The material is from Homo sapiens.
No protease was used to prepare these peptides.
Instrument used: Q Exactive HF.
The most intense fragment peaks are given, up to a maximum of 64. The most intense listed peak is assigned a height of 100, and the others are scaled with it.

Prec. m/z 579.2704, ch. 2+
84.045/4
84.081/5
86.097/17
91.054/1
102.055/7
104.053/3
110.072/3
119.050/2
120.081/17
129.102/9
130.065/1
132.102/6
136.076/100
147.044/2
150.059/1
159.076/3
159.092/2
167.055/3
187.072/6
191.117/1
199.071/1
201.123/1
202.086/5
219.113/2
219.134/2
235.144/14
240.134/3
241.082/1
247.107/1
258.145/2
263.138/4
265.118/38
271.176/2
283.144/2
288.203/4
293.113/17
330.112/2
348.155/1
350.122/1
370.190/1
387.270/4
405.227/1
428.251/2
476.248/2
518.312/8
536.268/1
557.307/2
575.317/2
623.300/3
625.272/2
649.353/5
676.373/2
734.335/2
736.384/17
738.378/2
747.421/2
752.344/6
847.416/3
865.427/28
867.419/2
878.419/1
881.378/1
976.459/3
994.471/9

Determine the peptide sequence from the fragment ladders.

Precursor m/z = 579.2704, charge = 2+, neutral mass = 1156.526 Da.

y series, C-terminal end first, starting from the mass of water plus a proton (19.018):
y1 132.102: +113.084 = L/I
y2 288.203: +156.101 = R
y3 387.270: +99.067 = V
y4 518.312: +131.042 = M
y5 649.353: +131.041 = M
y6 736.384: +87.031 = S
y7 865.427: +129.043 = E
y8 994.471: +129.044 = E
From the final y ion to the whole peptide (MH+): 163.06 = Y

Calculated mass 1156.526 Da; matched peptide YEESMMVRL. The ladders do not distinguish L from I.

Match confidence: 0.99
Peaks accounted for:
84.045 imm E-H2O
86.097 imm L/I
102.055 imm E
104.053 imm M
132.102 y1
136.076 imm Y
265.118 a2
271.176 y2-NH3
288.203 y2
293.113 b2
350.122 internal SMM
387.270 y3
518.312 y4
649.353 y5
736.384 y6
847.416 y7-H2O
865.427 y7
976.459 y8-H2O
994.471 y8